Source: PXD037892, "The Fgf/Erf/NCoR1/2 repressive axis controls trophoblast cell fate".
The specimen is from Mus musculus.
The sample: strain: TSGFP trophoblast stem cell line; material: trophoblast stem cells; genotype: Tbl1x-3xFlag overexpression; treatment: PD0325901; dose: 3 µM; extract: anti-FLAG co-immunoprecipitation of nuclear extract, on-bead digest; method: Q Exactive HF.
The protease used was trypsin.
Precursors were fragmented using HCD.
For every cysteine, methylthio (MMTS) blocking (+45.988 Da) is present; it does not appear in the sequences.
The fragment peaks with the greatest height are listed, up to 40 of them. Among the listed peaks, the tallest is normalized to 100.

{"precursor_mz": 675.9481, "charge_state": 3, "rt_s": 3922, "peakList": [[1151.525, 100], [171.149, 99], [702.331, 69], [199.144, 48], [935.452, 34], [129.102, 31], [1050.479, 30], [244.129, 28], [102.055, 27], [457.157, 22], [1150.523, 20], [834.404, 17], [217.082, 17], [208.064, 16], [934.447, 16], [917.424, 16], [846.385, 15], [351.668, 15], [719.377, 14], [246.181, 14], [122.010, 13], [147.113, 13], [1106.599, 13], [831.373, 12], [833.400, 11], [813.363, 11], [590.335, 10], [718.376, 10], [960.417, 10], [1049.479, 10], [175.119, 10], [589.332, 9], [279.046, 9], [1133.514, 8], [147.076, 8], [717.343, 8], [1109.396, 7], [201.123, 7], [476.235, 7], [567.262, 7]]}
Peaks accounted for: 147.113 y1 +K, 246.181 y2 +V, 476.235 y4 +DD, 702.331 y6 +PE, 351.668 y6^2, 831.373 y7 +E, 960.417 y8 +E, 717.343 b7, 846.385 b8 +E, 917.424 b9 +A, 129.102 y1-18, 813.363 y7-18, 457.157 PEDD internal, 102.055 immonium E
Possible sequences:
- AKTEESAEACEEPEDDVK (confident, 99%)
Modified residues: only the fixed ones
Precursor error: +1.7 ppm
Matched intensity: 32%
Bond coverage: 9 of 17
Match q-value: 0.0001
Stretches of unproven order: A1-A7, P13-E14
Likely also present: VVTDTDETELAR, charge 2, m/z 674.83; its peaks: 175.119 y1, 199.144 b2, 589.332 y5, 718.376 y6, 833.400 y7, 934.447 y8, 1049.479 y9, 1150.523 y10